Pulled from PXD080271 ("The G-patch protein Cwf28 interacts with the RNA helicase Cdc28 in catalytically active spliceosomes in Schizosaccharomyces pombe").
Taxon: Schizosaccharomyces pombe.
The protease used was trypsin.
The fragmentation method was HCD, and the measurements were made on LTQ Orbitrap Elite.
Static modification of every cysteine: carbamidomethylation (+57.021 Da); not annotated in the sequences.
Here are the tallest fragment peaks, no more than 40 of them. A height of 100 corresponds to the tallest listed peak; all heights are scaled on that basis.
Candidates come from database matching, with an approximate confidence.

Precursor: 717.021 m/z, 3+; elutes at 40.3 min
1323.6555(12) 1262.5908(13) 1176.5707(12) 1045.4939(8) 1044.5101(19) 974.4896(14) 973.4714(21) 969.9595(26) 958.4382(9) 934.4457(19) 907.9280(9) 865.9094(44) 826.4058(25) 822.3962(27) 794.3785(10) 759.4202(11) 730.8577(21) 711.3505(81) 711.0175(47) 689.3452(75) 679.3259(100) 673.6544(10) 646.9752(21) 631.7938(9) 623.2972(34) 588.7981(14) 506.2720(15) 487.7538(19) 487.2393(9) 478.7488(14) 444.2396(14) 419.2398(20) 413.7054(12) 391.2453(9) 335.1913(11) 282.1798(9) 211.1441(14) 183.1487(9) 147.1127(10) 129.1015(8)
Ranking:
#1 LPAHSGPVQSMAFHPQETSK (confidence 98%)
Modified residues: none; Matched intensity: 94%; Backbone bonds with an ion: 14 of 19; From protein: Pre-mRNA-processing factor 17 (prp17, O43071); Residues: 524-543
Fragment matches:
1323.6555(12)[b(13)] 1262.5908(13)[y(11)] 1176.5707(12)[b(12)] 1045.4939(8)[none] 1044.5101(19)[y(9)] 974.4896(14)[none] 973.4714(21)[y(8)] 969.9595(26)[y(18)²⁺] 958.4382(9)[none] 934.4457(19)[y(17)²⁺] 907.9280(9)[b(17)²⁺] 865.9094(44)[y(16)²⁺] 826.4058(25)[y(7)] 822.3962(27)[y(15)²⁺] 794.3785(10)[none] 759.4202(11)[b(8)] 730.8577(21)[b(14)²⁺] 711.3505(81)[precursor-NH3³⁺] 711.0175(47)[precursor-H2O³⁺] 689.3452(75)[y(6)] 679.3259(100)[y(19)³⁺] 673.6544(10)[none] 646.9752(21)[y(18)³⁺] 631.7938(9)[y(11)²⁺] 623.2972(34)[y(17)³⁺] 588.7981(14)[b(12)²⁺] 506.2720(15)[b(5)] 487.7538(19)[b(10)²⁺] 487.2393(9)[y(8)²⁺] 478.7488(14)[b(10)-H2O²⁺] 444.2396(14)[b(9)²⁺] 419.2398(20)[b(4)] 413.7054(12)[y(7)²⁺] 391.2453(9)[a(4)] 335.1913(11)[y(3)] 282.1798(9)[b(3)] 211.1441(14)[b(2)] 183.1487(9)[a(2)] 147.1127(10)[y(1)] 129.1015(8)[y(1)-H2O]